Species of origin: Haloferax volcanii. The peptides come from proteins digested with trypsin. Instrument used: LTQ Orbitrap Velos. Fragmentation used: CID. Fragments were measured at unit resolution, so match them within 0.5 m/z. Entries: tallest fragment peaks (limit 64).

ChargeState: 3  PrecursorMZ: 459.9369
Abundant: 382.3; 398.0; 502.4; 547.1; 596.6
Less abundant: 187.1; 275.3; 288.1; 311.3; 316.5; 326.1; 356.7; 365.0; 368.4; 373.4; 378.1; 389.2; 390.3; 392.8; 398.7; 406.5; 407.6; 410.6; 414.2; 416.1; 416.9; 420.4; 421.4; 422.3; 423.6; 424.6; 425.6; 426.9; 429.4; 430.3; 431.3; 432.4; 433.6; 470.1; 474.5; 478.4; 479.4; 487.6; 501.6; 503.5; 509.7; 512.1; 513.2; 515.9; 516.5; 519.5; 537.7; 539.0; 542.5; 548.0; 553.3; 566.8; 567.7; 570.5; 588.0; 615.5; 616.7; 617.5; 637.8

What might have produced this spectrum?
DAVHRALIAGQVK
How sure: confident

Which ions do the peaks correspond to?
y5 502.4, y6 615.5, y9(2+) 478.4, y10(2+) 547.1, y11(2+) 596.6, b2 187.1, b7(2+) 382.3, b9(2+) 474.5, y5 isotope 503.5

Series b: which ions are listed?
b2, b7 and b9.

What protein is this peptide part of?
Elongation factor 2 (fusA, A0A558GC71), residues 607 to 619.